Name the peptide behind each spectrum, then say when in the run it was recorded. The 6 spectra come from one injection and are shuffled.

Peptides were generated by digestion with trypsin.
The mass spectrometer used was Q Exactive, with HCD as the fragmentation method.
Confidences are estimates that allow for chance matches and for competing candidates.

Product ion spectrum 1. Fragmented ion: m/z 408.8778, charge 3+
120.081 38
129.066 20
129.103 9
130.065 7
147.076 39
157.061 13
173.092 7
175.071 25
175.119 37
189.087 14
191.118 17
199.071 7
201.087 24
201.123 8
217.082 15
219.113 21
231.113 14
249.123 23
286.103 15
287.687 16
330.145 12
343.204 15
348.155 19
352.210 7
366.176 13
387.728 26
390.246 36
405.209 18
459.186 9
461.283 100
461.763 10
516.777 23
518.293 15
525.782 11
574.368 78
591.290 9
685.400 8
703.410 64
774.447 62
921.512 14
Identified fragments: 461.28 [y4] | 574.37 [y5] | 703.41 [y6] | 774.45 [y7] | 147.08 [a2] | 120.08 [imm. F] | 175.12 [y1] | 390.25 [y3] | 387.73 [y7(2+)] | 175.07 [b2] | 201.09 [int AE] | 516.78 [y9-H2O(2+)] | 219.11 [int FA] | 348.16 [int EFA] | 191.12 [int FA-CO] | 287.69 [y5(2+)] | 217.08 [int SE] | 286.10 [b3-H2O] | 343.20 [y6-H2O(2+)] | 189.09 [int SE-CO] | 921.51 [y8] | 157.06 [b2-H2O] | 330.15 [int EFA-H2O] | 525.78 [y9(2+)] | 685.40 [y6-H2O] | 173.09 [int AE-CO] | 352.21 [y6(2+)] | 199.07 [int SE-H2O]
Match: SSEFAEIASKR [99%]
Elution time: 39.9 minutes

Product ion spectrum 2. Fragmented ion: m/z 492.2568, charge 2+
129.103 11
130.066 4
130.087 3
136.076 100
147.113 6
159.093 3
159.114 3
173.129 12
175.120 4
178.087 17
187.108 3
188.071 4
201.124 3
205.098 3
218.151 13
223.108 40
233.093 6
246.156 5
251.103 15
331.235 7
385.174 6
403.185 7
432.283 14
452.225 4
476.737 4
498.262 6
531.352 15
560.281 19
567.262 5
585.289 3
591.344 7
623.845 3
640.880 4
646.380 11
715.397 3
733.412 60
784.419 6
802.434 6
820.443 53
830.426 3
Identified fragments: 136.08 [imm. Y] | 733.41 [y7] | 820.44 [y8] | 223.11 [a2] | 531.35 [y5] | 251.10 [b2] | 432.28 [y4] | 218.15 [y2] | 646.38 [y6] | 129.10 [y1-H2O] | 403.19 [int SDVT] | 331.24 [y3] | 147.11 [y1] | 802.43 [y8-H2O] | 233.09 [b2-H2O] | 201.12 [y2-NH3] | 130.09 [y1-NH3] | 715.40 [y7-H2O]
Match: YSSDVTLAK [99%]
Elution time: 32.7 minutes

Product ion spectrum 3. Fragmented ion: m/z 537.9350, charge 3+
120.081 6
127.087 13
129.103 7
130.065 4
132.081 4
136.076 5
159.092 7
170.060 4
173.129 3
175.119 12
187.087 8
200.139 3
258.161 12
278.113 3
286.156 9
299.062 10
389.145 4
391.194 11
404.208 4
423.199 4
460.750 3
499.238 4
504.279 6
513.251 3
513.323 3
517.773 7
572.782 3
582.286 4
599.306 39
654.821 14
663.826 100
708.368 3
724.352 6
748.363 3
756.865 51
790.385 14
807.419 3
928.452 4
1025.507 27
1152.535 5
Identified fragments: 663.83 [y10(2+)] | 756.87 [y11(2+)] | 599.31 [y9(2+)] | 654.82 [b10(2+)] | 790.39 [y6-NH3] | 258.16 [a2] | 175.12 [y1] | 286.16 [b2] | 159.09 [imm. W] | 517.77 [y8(2+)] | 136.08 [imm. Y] | 404.21 [y6(2+)] | 278.11 [int YN] | 460.75 [y7(2+)] | 807.42 [y6]
Match: VWEYNLPSRYER [99%]
Elution time: 53.2 minutes

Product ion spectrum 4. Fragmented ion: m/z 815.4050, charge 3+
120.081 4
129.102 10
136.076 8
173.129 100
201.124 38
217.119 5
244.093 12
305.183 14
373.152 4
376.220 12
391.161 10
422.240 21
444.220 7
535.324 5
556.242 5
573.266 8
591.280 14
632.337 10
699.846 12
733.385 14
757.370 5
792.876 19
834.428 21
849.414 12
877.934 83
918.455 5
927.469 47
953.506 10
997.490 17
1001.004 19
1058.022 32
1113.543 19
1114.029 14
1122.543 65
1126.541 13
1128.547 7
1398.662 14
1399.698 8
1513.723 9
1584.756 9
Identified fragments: 173.13 [a2] | 877.93 [y18(2+)] | 1122.54 [y22(2+)] | 927.47 [y19(2+)] | 201.12 [b2] | 1058.02 [y21(2+)] | 834.43 [y9] | 792.88 [y16(2+)] | 1001.00 [y20(2+)] | 1113.54 [y22-H2O(2+)] | 997.49 [y10] | 1114.03 [y22-NH3(2+)] | 591.28 [b5] | 733.39 [y8] | 305.18 [y3] | 1126.54 [y11] | 376.22 [y4] | 849.41 [y17(2+)] | 699.85 [y14(2+)] | 244.09 [int EN] | 391.16 [int ENF] | 632.34 [y7] | 129.10 [y1-H2O] | 1584.76 [y16] | 1513.72 [y15] | 136.08 [imm. Y] | 573.27 [b5-H2O] | 918.46 [y19-H2O(2+)] | 757.37 [y15(2+)] | 120.08 [imm. F] | 373.15 [int ENF-H2O]
Match: TVENFVGLADGSKEYTTANAAGTK [99%]
Elution time: 55.7 minutes

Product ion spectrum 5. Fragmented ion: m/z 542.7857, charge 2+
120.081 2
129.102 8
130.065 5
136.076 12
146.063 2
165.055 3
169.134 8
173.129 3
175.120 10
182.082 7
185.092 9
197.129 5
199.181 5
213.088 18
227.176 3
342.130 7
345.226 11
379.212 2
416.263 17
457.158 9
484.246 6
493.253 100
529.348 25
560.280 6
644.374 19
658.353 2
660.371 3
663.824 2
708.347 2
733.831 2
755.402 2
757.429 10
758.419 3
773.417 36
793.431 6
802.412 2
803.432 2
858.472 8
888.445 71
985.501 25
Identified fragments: 493.25 [y9(2+)] | 888.45 [y8] | 773.42 [y7] | 529.35 [y5] | 985.50 [y9] | 644.37 [y6] | 213.09 [int PD] | 416.26 [y4] | 345.23 [y3] | 175.12 [y1] | 457.16 [int PDED] | 185.09 [int PD-CO] | 169.13 [a2] | 342.13 [int PDE] | 484.25 [y9-H2O(2+)] | 197.13 [b2] | 755.40 [y7-H2O]
Match: VPDEDLAGLR [99%]
Elution time: 46.2 minutes

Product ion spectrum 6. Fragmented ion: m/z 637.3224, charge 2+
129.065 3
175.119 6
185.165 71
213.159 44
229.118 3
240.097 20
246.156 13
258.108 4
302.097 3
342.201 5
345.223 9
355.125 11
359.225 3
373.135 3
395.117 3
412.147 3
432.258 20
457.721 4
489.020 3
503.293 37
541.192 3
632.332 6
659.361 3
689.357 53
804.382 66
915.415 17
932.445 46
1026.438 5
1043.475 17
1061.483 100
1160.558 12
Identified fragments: 1061.48 [y10] | 185.17 [a2] | 804.38 [y8] | 689.36 [y7] | 932.45 [y9] | 213.16 [b2] | 503.29 [y5] | 432.26 [y4] | 240.10 [int EQ-H2O] | 1043.48 [y10-H2O] | 915.42 [y9-NH3] | 246.16 [y2] | 1160.56 [y11] | 355.13 [int EQD-H2O] | 345.22 [y3] | 175.12 [y1] | 632.33 [y6] | 342.20 [b3] | 258.11 [int EQ] | 457.72 [y9-H2O(2+)] | 302.10 [int DGE] | 229.12 [int VE] | 373.14 [int EQD]
Match: IVEQDGEASVAR [99%]
Elution time: 26.7 minutes